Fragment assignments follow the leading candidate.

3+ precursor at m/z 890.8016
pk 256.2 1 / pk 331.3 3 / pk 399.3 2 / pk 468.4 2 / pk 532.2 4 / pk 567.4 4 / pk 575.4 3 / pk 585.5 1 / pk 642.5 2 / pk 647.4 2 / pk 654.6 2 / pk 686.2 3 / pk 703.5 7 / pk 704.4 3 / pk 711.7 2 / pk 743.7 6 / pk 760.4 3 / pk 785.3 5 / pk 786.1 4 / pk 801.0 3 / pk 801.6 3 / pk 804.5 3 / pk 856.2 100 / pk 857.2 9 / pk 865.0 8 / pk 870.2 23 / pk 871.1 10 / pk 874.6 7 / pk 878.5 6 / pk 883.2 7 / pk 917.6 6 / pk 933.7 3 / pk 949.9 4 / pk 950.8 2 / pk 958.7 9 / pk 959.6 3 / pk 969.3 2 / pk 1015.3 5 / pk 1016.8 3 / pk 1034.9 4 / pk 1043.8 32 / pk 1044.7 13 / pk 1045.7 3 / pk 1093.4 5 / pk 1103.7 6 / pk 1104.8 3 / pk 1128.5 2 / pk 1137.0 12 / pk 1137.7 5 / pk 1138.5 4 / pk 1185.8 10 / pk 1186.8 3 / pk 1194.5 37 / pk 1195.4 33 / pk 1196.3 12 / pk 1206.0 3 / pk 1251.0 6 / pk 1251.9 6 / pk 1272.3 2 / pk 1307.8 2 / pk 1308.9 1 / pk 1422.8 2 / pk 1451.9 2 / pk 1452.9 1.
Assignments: {"647.4": "y_6", "760.4": "y_7 +I", "686.2": "y_12^2", "801.0": "y_14^2 +DD", "958.7": "y_17^2 +EAD", "1015.3": "y_18^2 +I", "1043.8": "y_19^2 +G", "1137.0": "y_21^2 +SV", "1194.5": "y_22^2 +D", "1251.0": "y_23^2 +L", "399.3": "b_3 +[Carbamidomethyl]-ILD", "567.4": "b_5-H2O", "1185.8": "b_11 or y_22-NH3^2"}
Best match: [Carbamidomethyl]-ILDSVGIEADDDRLNKVISELNGK, highly likely
Modifications: carbamidomethylation on the N-terminus
Calculated mass: 2669.3872 Da
Mass error: -1.6 ppm
Order not shown by the fragments: S4-V5, E8-D10, R13-V17, S19-K24

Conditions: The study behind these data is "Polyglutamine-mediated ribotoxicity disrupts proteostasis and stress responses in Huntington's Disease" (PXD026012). The study covers Homo sapiens and Mus musculus. The study asks how polyglutamine-expanded huntingtin disrupts translation, leading to ribosome pausing, collisions and eIF5A depletion in Huntington's disease models. Proteomics was done on isolated polysomes, including RNase-digested polysomes, and on detergent-resistant aggregate fractions from HD mouse brain and cultured cells. The sample: method: CID, ion trap MS/MS peak list (MaxQuant). Digestion was done with trypsin. The fragment scans are low resolution (about ±0.5 m/z).